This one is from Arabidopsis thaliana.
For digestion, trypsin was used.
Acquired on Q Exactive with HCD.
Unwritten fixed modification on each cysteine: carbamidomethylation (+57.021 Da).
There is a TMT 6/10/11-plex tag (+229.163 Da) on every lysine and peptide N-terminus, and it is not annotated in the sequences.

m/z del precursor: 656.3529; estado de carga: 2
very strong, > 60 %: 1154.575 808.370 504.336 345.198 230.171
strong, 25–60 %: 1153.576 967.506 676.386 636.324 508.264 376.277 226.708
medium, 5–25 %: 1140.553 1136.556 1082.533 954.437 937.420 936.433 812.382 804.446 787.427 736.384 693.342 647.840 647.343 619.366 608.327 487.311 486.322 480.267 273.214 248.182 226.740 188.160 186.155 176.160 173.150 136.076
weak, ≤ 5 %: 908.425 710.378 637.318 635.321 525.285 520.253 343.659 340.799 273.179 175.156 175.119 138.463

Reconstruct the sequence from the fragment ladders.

The neutral mass is 1310.691 Da for the 2+ precursor at m/z 656.3529.

Reading the y ions from the C-terminus, with water plus a proton (19.018) as the start:
y1 376.277: +357.259 = K(+229.16)
y2 504.336: +128.059 = Q
y3 619.366: +115.030 = D
y4 676.386: +57.020 = G
y5 804.446: +128.060 = Q
y6 967.506: +163.060 = Y
Beyond the last y ion, up to the whole peptide (MH+): 344.19 = D with the terminal +229.16

The b-ion series, read from the N-terminus, with a start of 1.007 (one proton):
b1 345.198: +344.191 = D with the terminal +229.16
b2 508.264: +163.066 = Y
b3 636.324: +128.060 = Q
b4 693.342: +57.018 = G
b5 808.370: +115.028 = D
b6 936.433: +128.063 = Q
Subtract the last b ion from the whole peptide (MH+, less water): 357.25 = K(+229.16)

For the matched peptide, DYQGDQK, the calculated mass is 1310.687 Da.

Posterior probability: 90%
Fragment assignments:
- immonium Y, 136.076
- whole tag, 230.171
- b1, 345.198
- y1, 376.277
- a2, 480.267
- y2-H2O, 486.322
- y2-NH3, 487.311
- y2, 504.336
- b2, 508.264
- a3, 608.327
- y3, 619.366
- b3, 636.324
- b3+i, 637.318
- parent-H2O^2, 647.343
- parent-NH3^2, 647.840
- y4, 676.386
- b4, 693.342
- y5-NH3, 787.427
- y5, 804.446
- b5, 808.370
- a6, 908.425
- b6, 936.433
- y6, 967.506